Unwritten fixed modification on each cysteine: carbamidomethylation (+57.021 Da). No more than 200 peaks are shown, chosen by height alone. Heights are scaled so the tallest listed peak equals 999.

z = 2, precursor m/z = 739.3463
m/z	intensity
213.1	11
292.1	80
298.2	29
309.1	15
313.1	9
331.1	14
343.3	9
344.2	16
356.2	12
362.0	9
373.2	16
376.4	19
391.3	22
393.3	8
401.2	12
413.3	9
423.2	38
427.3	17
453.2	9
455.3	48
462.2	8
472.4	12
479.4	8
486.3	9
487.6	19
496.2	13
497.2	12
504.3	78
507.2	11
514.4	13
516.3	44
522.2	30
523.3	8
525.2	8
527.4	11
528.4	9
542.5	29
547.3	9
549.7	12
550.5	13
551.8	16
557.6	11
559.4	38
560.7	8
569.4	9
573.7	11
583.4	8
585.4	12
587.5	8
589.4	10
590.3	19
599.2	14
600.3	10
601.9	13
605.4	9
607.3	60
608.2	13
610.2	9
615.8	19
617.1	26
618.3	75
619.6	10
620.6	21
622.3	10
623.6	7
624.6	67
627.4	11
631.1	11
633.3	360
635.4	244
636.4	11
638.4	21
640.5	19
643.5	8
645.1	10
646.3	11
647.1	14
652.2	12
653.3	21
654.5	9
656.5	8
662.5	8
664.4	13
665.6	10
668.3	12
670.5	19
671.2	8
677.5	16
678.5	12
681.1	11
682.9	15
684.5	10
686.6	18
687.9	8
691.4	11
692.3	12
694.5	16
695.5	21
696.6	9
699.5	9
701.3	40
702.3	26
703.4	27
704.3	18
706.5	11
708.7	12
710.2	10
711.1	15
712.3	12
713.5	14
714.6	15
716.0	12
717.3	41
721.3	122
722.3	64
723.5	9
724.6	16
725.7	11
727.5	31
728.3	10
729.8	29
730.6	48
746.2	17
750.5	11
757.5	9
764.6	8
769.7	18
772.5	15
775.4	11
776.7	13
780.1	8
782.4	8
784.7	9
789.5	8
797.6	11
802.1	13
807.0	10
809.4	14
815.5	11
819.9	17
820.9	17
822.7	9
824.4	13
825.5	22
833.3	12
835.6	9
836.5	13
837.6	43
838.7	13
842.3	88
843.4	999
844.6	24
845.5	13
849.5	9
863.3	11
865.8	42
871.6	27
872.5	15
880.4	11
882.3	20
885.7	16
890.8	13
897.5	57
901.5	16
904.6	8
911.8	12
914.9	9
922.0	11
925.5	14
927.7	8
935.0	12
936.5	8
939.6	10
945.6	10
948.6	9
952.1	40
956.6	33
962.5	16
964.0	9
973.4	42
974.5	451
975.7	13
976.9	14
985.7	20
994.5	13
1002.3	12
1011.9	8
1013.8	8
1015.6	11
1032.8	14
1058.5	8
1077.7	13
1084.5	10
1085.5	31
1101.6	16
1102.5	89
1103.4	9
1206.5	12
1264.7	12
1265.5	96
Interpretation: LVYQMPTEDESR[Label:13C(6)15N(4)] (prob. 99%)
Molecular formula: C56[13C]6H98N12[15N]4O23S | Monoisotopic mass: 1476.6794 Da | Precursor mass error: -0.9 ppm | Bonds covered: 5 of 11 | Protein match: Nicotinate phosphoribosyltransferase (nadC, A0A0H3K9A0) | Species: Staphylococcus aureus | Observed mass: 1476.678 Da | Order taken from the database: L1-V2, P6-E8, D9-R12
Annotated peaks: b4 = 504.3; y4 = 516.3; a5 = 607.3; b5-17 = 618.3; y10^2 = 633.3; b5 = 635.4; b5 iso1 = 636.4; y7-18 = 825.5; y7 = 843.4; y7 iso1 = 844.6; y8-18 = 956.6; y8 = 974.5; y9-17 = 1085.5; y9 = 1102.5; y9 iso1 = 1103.4; y10 = 1265.5

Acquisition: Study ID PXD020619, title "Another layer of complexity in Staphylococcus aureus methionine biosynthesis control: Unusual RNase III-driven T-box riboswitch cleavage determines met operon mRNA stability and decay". The sample is from Staphylococcus aureus subsp. aureus str. Newman. The proteins had been digested by trypsin. Fragmented using CID. Expect fragment mass errors of up to 0.5 m/z.